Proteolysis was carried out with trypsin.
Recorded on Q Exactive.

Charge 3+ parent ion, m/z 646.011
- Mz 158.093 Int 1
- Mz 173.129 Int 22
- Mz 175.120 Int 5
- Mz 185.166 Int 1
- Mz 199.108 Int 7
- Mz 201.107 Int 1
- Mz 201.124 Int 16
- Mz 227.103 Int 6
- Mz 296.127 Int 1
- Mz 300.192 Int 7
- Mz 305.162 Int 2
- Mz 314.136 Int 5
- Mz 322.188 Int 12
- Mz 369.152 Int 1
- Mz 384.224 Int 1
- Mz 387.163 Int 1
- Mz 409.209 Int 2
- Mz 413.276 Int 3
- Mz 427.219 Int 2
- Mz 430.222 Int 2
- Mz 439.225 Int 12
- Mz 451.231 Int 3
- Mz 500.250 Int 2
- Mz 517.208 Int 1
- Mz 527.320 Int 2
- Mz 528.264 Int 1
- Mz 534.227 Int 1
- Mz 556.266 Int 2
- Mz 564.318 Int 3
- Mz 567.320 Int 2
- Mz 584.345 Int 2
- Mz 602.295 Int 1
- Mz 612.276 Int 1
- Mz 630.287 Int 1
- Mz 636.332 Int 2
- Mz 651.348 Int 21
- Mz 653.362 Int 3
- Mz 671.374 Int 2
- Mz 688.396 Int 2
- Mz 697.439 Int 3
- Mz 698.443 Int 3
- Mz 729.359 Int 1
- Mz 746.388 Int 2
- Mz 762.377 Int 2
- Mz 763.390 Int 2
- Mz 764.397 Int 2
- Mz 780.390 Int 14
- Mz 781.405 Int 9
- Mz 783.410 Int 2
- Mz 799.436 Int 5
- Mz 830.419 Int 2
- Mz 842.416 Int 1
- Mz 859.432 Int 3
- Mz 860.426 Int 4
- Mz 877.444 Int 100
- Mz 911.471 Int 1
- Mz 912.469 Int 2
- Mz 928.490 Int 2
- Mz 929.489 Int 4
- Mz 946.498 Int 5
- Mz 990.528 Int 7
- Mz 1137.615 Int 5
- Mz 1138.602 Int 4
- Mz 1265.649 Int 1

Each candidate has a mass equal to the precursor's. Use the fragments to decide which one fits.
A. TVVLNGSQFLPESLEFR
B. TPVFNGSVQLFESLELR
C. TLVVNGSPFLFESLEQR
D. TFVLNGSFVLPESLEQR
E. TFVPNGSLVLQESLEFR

A, which is TVVLNGSQFLPESLEFR. Matching the b and y ions to the spectrum gives 19 for A, 3 for B, 7 for C, 1 for D and 7 for E.

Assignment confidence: very strong, 99%
Marked peaks:
* 158.093 = y1-NH3+
* 173.129 = a2+
* 175.120 = y1+
* 199.108 = internal PE-CO
* 201.124 = b2+
* 227.103 = internal PE
* 296.127 = internal PES-H2O
* 300.192 = b3+
* 305.162 = y2-NH3+
* 314.136 = internal PES
* 322.188 = y2+
* 384.224 = internal VLNG
* 387.163 = internal NGSQ
* 413.276 = b4+
* 427.219 = internal LPES
* 430.222 = y7-H2O++
* 439.225 = y7++
* 451.231 = y3+
* 527.320 = b5+
* 556.266 = internal PESLE
* 564.318 = y4+
* 567.320 = b6-NH3+
* 584.345 = b6+
* 651.348 = y5+
* 653.362 = b7-H2O+
* 671.374 = b7+
* 762.377 = y13++
* 780.390 = y6+
* 799.436 = b8+
* 859.432 = y7-H2O+
* 877.444 = y7+
* 928.490 = b9-H2O+
* 946.498 = b9+
* 990.528 = y8+
* 1265.649 = y10+